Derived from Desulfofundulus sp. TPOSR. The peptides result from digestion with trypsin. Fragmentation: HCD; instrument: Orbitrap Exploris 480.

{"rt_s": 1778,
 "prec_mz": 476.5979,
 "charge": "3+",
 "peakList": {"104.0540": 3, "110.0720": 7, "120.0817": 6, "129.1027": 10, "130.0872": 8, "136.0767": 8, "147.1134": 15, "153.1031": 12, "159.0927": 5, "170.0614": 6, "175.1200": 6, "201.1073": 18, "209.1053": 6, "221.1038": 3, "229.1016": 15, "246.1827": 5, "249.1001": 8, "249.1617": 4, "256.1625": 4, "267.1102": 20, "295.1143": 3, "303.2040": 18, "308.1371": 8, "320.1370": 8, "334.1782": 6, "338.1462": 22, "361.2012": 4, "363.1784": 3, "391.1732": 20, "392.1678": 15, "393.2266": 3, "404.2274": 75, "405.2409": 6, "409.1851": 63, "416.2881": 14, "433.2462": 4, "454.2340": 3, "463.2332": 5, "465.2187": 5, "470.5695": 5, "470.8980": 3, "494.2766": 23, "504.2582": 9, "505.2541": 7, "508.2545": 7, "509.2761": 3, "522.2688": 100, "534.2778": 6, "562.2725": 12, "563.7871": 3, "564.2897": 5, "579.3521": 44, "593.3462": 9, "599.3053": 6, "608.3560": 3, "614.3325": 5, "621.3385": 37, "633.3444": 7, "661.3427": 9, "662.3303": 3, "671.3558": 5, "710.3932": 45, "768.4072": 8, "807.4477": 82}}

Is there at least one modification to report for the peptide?
No, none.

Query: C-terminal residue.
That is lysine (K).

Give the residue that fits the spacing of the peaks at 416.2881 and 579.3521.
A gap of 163.0640 fits tyrosine (Y), residue mass 163.0633.

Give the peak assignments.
[(147.1134, "y1"), (246.1827, "y2"), (303.2040, "y3"), (416.2881, "y4"), (579.3521, "y5"), (710.3932, "y6"), (807.4477, "y7"), (404.2274, "y7(2+)"), (267.1102, "b2"), (338.1462, "b3"), (409.1851, "b4"), (522.2688, "b5"), (621.3385, "b6"), (129.1027, "y1-H2O"), (130.0872, "y1-NH3"), (249.1001, "b2-H2O"), (320.1370, "b3-H2O"), (391.1732, "b4-H2O"), (504.2582, "b5-H2O"), (494.2766, "a5"), (593.3462, "a6"), (201.1073, "internal-PM-CO"), (209.1053, "internal-HA"), (229.1016, "internal-PM"), (295.1143, "internal-MY"), (334.1782, "internal-YLG"), (392.1678, "internal-PMY"), (393.2266, "internal-HAAL"), (433.2462, "internal-YLGV"), (465.2187, "internal-MYLG"), (505.2541, "internal-PMYL"), (562.2725, "internal-PMYLG"), (661.3427, "internal-PMYLGV"), (104.0540, "immonium M"), (110.0720, "immonium H"), (136.0767, "immonium Y")]

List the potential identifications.
  EHAALVPMYLGVK: 99%

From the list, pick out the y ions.
y1, y2, y3, y4, y5, y6 and y7.